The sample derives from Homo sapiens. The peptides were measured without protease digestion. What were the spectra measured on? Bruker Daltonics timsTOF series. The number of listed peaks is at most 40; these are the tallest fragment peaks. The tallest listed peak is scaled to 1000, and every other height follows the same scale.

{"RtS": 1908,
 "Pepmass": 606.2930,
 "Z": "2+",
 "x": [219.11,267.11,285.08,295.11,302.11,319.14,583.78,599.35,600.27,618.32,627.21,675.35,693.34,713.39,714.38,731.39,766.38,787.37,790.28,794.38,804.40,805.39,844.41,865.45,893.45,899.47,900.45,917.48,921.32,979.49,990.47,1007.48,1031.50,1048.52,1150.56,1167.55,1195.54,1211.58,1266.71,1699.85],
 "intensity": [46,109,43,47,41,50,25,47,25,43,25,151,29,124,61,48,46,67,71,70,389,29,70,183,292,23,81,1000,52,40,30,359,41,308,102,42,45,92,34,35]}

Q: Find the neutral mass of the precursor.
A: Mass (neutral) 1210.571 Da, computed as (m/z − 1.00728) × 2.

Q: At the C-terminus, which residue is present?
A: W, tryptophan.

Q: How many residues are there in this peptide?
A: It has 9 residues.

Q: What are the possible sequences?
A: YMIERTVNW [almost certain, 99%]

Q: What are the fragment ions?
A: 319.14 -> y(2), 675.35 -> y(5), 804.40 -> y(6), 917.48 -> y(7), 1048.52 -> y(8), 295.11 -> b(2), 693.34 -> b(5), 794.38 -> b(6), 893.45 -> b(7), 1007.48 -> b(8), 302.11 -> y(2)-NH3, 787.37 -> y(6)-NH3, 899.47 -> y(7)-H2O, 900.45 -> y(7)-NH3, 1031.50 -> y(8)-NH3, 990.47 -> b(8)-NH3, 267.11 -> a(2), 766.38 -> a(6), 865.45 -> a(7), 979.49 -> a(8), 1211.58 -> precursor, 805.39 -> y(6) M+1

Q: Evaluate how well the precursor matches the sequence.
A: Taking 606.2975 as the calculated m/z, the error equals -7.4 ppm.

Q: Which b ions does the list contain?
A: b2, b5, b6, b7 and b8.

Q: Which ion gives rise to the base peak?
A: m/z 917.48 represents y(7), namely the last 7 residues (IERTVNW), charge 1+.